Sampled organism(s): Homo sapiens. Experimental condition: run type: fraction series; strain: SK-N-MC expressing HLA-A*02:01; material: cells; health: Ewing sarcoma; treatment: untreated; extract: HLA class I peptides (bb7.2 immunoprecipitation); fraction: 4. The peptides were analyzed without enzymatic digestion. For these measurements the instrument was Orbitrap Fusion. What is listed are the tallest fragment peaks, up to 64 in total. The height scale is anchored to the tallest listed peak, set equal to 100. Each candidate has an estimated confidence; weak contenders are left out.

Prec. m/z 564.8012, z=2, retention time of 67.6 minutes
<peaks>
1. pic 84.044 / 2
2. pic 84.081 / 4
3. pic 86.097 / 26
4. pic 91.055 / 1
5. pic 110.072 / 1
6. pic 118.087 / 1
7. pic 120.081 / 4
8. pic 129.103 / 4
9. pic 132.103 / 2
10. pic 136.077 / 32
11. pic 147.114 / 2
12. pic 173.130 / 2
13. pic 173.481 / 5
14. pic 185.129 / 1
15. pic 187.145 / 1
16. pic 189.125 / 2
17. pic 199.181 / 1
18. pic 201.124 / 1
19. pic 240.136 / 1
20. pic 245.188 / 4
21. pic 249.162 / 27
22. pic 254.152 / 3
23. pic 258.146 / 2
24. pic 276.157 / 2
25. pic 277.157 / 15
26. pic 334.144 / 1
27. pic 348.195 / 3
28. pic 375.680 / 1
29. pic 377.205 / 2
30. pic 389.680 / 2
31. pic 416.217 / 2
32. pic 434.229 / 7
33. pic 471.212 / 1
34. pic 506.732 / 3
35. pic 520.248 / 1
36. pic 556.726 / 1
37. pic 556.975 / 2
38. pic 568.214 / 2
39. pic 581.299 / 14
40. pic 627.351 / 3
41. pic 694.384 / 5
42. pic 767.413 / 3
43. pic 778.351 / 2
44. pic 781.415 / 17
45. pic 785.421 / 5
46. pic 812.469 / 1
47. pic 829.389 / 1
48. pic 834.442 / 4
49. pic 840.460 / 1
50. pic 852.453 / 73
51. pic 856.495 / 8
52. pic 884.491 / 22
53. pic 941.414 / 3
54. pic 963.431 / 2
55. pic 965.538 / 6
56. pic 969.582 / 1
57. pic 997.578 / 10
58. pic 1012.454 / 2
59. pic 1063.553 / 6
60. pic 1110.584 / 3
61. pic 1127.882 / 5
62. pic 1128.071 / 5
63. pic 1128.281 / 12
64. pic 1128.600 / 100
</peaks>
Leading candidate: YLASIFGTEK (99%)
PTMs: none | Elemental formula: C53H81N11O16 | Monoisotopic mass: 1127.5863 Da | Matched intensity: 73% | Backbone bonds with an ion: 9 of 9 | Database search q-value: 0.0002 | Precursor neutral mass: 1127.588 Da
Identified fragments: {"84.044": "immonium E-H2O", "84.081": "immonium K-NH3", "86.097": "immonium L/I", "120.081": "immonium F", "129.103": "y1-H2O", "136.077": "immonium Y", "147.114": "y1", "173.130": "internal SI-CO", "185.129": "internal LA", "201.124": "internal SI", "249.162": "a2", "258.146": "y2-H2O", "276.157": "y2", "277.157": "b2", "348.195": "b3", "377.205": "y3", "416.217": "y4-H2O", "434.229": "y4", "581.299": "y5", "694.384": "y6", "781.415": "y7", "834.442": "y8-H2O", "852.453": "y8", "965.538": "y9", "1128.600": "parent"}